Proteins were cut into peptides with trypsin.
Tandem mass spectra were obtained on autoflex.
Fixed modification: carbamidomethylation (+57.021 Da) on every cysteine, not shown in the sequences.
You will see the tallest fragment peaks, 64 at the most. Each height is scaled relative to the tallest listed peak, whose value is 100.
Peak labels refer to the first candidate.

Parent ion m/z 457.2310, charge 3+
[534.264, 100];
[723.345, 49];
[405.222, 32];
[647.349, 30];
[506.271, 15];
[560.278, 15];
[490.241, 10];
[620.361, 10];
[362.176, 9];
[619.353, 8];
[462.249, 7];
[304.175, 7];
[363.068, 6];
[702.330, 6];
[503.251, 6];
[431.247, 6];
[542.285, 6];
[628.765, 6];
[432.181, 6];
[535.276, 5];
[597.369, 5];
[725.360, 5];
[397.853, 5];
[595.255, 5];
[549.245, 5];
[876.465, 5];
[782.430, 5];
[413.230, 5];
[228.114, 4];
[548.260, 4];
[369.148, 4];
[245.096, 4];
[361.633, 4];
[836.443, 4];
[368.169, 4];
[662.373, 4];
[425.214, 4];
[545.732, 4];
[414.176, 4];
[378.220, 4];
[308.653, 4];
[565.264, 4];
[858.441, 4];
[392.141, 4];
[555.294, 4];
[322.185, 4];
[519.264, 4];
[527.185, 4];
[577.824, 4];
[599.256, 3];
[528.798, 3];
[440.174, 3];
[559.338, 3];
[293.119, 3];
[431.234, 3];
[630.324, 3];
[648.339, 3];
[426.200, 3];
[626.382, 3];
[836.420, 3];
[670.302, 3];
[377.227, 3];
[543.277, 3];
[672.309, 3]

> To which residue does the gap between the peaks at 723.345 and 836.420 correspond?
Delta = 113.075; match: leucine or isoleucine (L/I) (residue mass 113.084).

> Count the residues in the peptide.
10 residues in total.

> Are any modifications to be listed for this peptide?
No modifications to list.

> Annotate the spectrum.
y3 +FHK	431.234
y4 +E	560.278
y5 +Y	723.345
y5²⁺	362.176
y6 +I	836.420
b2 +RF	304.175
b3 +T	405.222
b4 +E	534.264
b5 +I	647.349
y3-H2O	413.230
b5-NH3	630.324
a3	377.227
a4	506.271
a5	619.353
internal-EFH	414.176

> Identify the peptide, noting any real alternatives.
RFTEIYEFHK (confidence 99%)

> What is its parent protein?
Putative neutrophil cytosol factor 1B (NCF1B, A6NI72), residues 44 to 53 (shared; other genes: 2).

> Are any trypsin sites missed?
Yes, 1: after R1.

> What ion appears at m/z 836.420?
m/z 836.420 is assigned as y6, that is, the last 6 residues (IYEFHK), charge 1+.